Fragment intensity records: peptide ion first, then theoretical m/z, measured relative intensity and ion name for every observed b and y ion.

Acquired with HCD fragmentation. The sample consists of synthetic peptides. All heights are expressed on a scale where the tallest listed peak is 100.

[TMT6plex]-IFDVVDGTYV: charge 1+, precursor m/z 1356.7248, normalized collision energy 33
281.150, 1 y2; 343.254, 26 b1; 490.323, 12 b2; 605.350, 100 b3; 704.418, 46 b4; 803.486, 24 b5
918.513, 54 b6; 975.535, 13 b7; 1076.583, 13 b8; 1239.646, 4 b9

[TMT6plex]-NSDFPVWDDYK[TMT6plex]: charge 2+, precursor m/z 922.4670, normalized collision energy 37
344.213, 19 b1; 376.276, 23 y1; 431.245, 9 b2; 539.339, 51 y2; 546.272, 100 b3; 654.366, 19 y3
693.341, 20 b4; 769.393, 8 y4; 790.393, 7 b5; 889.462, 7 b6; 955.472, 8 y5; 1054.541, 1 y6
1151.593, 7 y7; 1190.568, 2 b8; 1298.662, 3 y8; 1305.595, 3 b9

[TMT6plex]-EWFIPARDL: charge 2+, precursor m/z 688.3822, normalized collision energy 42
132.102, 3 y1; 247.129, 4 y2; 359.213, 68 b1; 403.230, 4 y3; 474.267, 3 y4; 545.292, 58 b2
565.321, 8 b7++; 571.320, 39 y5; 622.835, 7 b8++; 684.404, 11 y6; 692.361, 100 b3; 805.445, 39 b4
831.472, 14 y7; 902.497, 1 b5; 973.534, 3 b6; 1017.552, 24 y8